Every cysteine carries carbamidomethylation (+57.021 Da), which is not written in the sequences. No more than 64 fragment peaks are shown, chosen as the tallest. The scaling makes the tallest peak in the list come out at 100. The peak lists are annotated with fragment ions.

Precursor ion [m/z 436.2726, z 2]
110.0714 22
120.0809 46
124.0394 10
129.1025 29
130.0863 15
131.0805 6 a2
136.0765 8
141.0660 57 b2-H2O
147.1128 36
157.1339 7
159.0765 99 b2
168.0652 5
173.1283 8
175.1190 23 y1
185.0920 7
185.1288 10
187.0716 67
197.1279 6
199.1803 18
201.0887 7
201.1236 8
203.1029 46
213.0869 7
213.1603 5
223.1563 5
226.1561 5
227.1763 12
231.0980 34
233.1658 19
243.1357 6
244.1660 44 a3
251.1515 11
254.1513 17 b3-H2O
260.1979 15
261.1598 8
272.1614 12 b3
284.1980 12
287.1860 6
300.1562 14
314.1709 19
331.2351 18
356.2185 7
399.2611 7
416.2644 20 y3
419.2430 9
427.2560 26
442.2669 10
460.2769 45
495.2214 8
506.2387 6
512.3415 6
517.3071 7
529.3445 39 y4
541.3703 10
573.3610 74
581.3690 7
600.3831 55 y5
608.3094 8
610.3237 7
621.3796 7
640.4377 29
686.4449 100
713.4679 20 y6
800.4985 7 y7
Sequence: ASLALLQR, 0.99
Formula: C38H70N12O11
Calculated monoisotopic mass: 870.5287 Da
Error: +2.2 ppm
Share of listed intensity explained: 30%
Bond coverage: 6 of 7
Protein: Vacuolar protein sorting-associated protein 29 (Vps29, Q9QZ88)
Position in protein: 97-104
Organism: Mus musculus
Order taken from the database: L6-Q7

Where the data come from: This sample is of Mus musculus origin. Experimental condition: material: primary myoblasts; genotype: floxed control (Tnf flox); time: 2 days differentiation; extract: cytoplasmic protein fraction. Proteins were cut into peptides with trypsin. Instrument = Orbitrap Exploris 480; fragmentation = HCD.